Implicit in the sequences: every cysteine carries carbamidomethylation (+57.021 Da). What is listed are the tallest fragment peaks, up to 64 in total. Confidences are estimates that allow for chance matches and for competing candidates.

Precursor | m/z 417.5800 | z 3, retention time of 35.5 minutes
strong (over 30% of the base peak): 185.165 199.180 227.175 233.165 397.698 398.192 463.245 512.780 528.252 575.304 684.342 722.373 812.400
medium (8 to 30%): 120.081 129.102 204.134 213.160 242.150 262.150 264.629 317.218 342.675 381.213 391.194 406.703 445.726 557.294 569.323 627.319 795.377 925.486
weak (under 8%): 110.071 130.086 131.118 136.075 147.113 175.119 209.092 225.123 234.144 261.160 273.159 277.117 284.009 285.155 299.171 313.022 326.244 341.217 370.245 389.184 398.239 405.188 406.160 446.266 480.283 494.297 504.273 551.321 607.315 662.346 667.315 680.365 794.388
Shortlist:
1. LLVLQGVHESR: firm, 99%
Modified residues: none; Error: +3.1 ppm; Explained intensity: 70%; Bonds covered: 10 of 10; Organism: Homo sapiens; Measured neutral mass: 1249.718 Da; Order not fixed by the main ion series: none
Ions assigned: a(2) 199.180, y(6) 684.342, y(7)-NH3²⁺ 398.192, y(7) 812.400, LV-CO internal 185.165, y(8)²⁺ 463.245, y(4) 528.252, b(2) 227.175, y(7)-H2O²⁺ 397.698, y(9)²⁺ 512.780, y(2) 262.150, LV internal 213.160, y(8) 925.486, y(7)²⁺ 406.703, y(3) 391.194, y(7)-NH3 795.377, LQ internal 242.150, y(6)²⁺ 342.675, y(5) 627.319, y(4)²⁺ 264.629, y(10)²⁺ 569.323, y(7)-H2O 794.388, y(1) 175.119, b(3) 326.244, LQG internal 299.171, immonium H 110.071, VLQ internal 341.217, QGV internal 285.155, VLQG internal 398.239, y(6)-NH3 667.315

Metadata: This one is from Homo sapiens. MS/MS fragmentation: HCD.